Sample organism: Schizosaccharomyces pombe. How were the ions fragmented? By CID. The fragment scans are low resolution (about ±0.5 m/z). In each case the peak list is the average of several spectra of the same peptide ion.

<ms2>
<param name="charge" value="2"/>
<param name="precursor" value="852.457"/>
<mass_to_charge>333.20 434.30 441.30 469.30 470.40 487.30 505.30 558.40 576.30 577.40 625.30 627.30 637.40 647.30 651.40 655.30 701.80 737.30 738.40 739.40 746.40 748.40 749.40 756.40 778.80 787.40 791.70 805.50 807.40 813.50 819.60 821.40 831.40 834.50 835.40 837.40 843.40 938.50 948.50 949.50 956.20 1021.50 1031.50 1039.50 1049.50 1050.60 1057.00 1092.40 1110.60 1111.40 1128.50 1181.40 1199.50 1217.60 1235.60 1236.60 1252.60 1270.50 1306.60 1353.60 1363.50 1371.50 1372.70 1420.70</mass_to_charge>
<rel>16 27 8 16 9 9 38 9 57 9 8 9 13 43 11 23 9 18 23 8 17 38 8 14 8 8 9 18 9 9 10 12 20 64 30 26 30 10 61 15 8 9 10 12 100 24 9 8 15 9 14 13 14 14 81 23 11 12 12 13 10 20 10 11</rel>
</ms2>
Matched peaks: 333.20 is y3; 434.30 is y4; 505.30 is y5; 576.30 is y6; 647.30 is y7; 748.40 is y8; 948.50 is y10; 1049.50 is y11; 1235.60 is y12; 1306.60 is y13; 1420.70 is y15; 746.40 is y16(2+); 469.30 is b6; 655.30 is b7; 756.40 is b8; 1128.50 is b12; 1199.50 is b13; 487.30 is y5-H2O; 831.40 is y9-H2O; 1031.50 is y11-H2O; 1217.60 is y12-H2O; 637.40 is b7-H2O; 738.40 is b8-H2O; 837.40 is b9-H2O; 938.50 is b10-H2O; 1039.50 is b11-H2O; 1110.60 is b12-H2O; 1252.60 is b14-H2O; 441.30 is a6; 627.30 is a7; 843.40 is p-H2O(2+); 577.40 is y6+i; 739.40 is b8-H2O+i; 749.40 is y8+i; 949.50 is y10+i; 1050.60 is y11+i; 1111.40 is b12-H2O+i; 1236.60 is y12+i
Interpretation: VLAGGAWTVTTAAATSAR (0.99)
Mods: none
Elemental formula: C74H122N22O24
Cleavages seen: 12 of 17
Taxon: Schizosaccharomyces pombe
Order not fixed by the main ion series: V1-L2, V9-T10, S16-R18